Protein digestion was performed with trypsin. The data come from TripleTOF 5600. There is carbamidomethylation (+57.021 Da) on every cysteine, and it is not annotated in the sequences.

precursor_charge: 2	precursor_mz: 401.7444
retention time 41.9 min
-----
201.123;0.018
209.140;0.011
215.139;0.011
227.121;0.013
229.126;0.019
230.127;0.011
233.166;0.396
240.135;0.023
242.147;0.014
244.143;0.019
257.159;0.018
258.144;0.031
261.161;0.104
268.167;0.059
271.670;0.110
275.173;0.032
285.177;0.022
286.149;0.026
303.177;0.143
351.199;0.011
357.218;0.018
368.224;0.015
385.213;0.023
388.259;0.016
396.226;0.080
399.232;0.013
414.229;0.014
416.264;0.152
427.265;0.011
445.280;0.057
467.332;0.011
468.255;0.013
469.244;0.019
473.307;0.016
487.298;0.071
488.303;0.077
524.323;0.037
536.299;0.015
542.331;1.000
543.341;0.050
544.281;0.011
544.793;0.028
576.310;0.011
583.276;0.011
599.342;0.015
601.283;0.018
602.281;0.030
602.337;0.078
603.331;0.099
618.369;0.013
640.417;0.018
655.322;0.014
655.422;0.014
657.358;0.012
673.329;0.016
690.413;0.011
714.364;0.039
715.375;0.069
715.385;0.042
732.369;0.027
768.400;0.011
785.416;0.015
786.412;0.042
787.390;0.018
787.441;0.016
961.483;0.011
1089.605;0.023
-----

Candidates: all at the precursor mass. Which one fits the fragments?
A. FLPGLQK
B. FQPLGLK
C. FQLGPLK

Answer A: FLPGLQK.

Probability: 98%
Peaks accounted for: 233.166 (a2), 258.144 (y2-NH3), 261.161 (b2), 268.167 (int(LPG)), 271.670 (y5++), 275.173 (y2), 388.259 (y3), 396.226 (int(PGLQ)), 445.280 (y4), 542.331 (y5), 655.422 (y6)